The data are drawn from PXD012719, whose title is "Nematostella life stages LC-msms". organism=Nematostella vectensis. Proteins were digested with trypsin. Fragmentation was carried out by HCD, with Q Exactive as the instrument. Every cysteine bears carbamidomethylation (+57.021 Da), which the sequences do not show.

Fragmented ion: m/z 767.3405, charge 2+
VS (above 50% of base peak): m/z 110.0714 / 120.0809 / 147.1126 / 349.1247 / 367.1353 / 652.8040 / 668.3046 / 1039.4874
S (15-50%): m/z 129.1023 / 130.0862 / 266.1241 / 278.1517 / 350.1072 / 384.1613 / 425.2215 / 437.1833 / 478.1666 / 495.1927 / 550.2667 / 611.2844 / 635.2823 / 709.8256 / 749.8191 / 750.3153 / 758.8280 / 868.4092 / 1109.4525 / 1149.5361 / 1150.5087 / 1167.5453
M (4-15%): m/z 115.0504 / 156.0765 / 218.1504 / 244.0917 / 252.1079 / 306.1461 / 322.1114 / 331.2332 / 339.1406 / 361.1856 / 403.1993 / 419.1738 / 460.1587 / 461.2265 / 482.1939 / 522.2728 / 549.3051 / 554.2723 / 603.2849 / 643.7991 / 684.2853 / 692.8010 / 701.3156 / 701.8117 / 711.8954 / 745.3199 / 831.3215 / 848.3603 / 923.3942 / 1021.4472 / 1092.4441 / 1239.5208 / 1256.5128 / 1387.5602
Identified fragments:
| m/z | ion |
|---|---|
| 110.0714 | imm(H) |
| 115.0504 | internal-GG |
| 120.0809 | imm(F) |
| 129.1023 | y1-H2O |
| 130.0862 | y1-NH3 |
| 147.1126 | y1 |
| 244.0917 | internal-GGE |
| 252.1079 | internal-NH |
| 266.1241 | internal-HQ |
| 278.1517 | y2 |
| 339.1406 | a3 |
| 349.1247 | b3-H2O |
| 350.1072 | b3-NH3 |
| 367.1353 | b3 |
| 384.1613 | b7++ |
| 425.2215 | y3 |
| 478.1666 | b4-NH3 |
| 482.1939 | b10-NH3++ |
| 495.1927 | b4 |
| 611.2844 | y5 |
| 643.7991 | y12-H2O++ |
| 652.8040 | y12++ |
| 668.3046 | y6 |
| 701.3156 | y13-NH3++ |
| 701.8117 | y13-NH3++ isotope |
| 709.8256 | y13++ |
| 758.8280 | precursor-NH3++ |
| 848.3603 | b8-H2O |
| 868.4092 | y8 |
| 923.3942 | b9 |
| 1039.4874 | y10 |
| 1092.4441 | b11-NH3 |
| 1109.4525 | b11 |
| 1149.5361 | y11-H2O |
| 1150.5087 | y11-NH3 |
| 1167.5453 | y11 |
| 1256.5128 | b12 |
| 1387.5602 | b13 |
What it could be:
1) DNHQGNTVGGEFMK [99%]
Chemical formula: C63H96N20O23S
Source protein: Protein DD3-3 (NEMVEDRAFT_v1g100529, A7S197)
Residues: 266-279